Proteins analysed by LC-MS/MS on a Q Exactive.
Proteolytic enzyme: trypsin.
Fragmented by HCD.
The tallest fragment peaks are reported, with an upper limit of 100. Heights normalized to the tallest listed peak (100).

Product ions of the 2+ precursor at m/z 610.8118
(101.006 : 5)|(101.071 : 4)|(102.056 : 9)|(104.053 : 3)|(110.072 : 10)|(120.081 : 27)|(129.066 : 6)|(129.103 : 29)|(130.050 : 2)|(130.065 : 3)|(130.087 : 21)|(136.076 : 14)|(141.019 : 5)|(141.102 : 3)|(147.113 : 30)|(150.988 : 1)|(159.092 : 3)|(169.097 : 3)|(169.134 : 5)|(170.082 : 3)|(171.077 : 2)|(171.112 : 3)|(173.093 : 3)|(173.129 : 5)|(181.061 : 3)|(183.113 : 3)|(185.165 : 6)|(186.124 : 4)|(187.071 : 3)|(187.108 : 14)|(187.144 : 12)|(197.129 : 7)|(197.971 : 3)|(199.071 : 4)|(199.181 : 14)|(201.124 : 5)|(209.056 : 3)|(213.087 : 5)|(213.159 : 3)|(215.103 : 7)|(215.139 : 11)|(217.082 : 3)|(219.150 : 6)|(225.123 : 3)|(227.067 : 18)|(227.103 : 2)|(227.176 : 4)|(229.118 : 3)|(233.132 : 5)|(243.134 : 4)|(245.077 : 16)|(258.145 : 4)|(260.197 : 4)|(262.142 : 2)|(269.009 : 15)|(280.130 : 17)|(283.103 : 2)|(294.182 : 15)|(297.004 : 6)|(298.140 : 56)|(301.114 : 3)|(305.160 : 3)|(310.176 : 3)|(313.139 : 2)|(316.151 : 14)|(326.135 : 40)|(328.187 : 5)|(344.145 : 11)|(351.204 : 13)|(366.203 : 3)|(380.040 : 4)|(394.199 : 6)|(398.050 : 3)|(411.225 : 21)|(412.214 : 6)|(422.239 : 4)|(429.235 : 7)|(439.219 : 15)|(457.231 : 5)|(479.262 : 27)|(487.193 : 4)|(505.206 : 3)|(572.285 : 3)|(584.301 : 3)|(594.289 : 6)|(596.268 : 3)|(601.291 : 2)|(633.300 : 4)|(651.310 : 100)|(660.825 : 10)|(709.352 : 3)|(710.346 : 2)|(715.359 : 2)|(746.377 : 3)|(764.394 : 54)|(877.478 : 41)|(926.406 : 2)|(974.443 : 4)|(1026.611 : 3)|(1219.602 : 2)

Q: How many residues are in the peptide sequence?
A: It has 12 residues.

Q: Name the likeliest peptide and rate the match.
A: EN[+0.9840]VLIGDGAGFK
Confidence: near certain, 99%

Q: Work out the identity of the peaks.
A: 101.07 GA-CO internal, 102.06 a1, 120.08 imm. F, 129.07 GA internal, 129.10 y1-H2O, 130.09 y1-NH3, 147.11 y1, 171.11 IG internal, 185.17 VL-CO internal, 187.11 N[+0.9840]V-CO internal, 199.18 LI-CO internal, 213.16 VL internal, 215.10 N[+0.9840]V internal, 217.08 a2, 227.07 b2-H2O, 227.18 LI internal, 245.08 b2, 294.18 y2, 301.11 GDGA internal, 316.15 a3, 326.14 b3-H2O, 328.19 N[+0.9840]VL internal, 344.15 b3, 351.20 y3, 422.24 y4, 429.24 a4, 439.22 b4-H2O, 457.23 b4, 479.26 y5, 594.29 y6, 633.30 y7-H2O, 651.31 y7, 746.38 y8-H2O, 764.39 y8, 877.48 y9

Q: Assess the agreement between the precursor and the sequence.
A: Calculation gives m/z 610.8115, hence an error of +0.5 ppm.

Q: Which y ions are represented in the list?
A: y1, y2, y3, y4, y5, y6, y7, y8 and y9.

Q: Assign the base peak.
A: The peak at m/z 651.310 belongs to y7, i.e. the last 7 residues (GDGAGFK), charge 1+.

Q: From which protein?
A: Medium-chain specific acyl-CoA dehydrogenase, mitochondrial (ACADM, P11310), residues 260 to 271.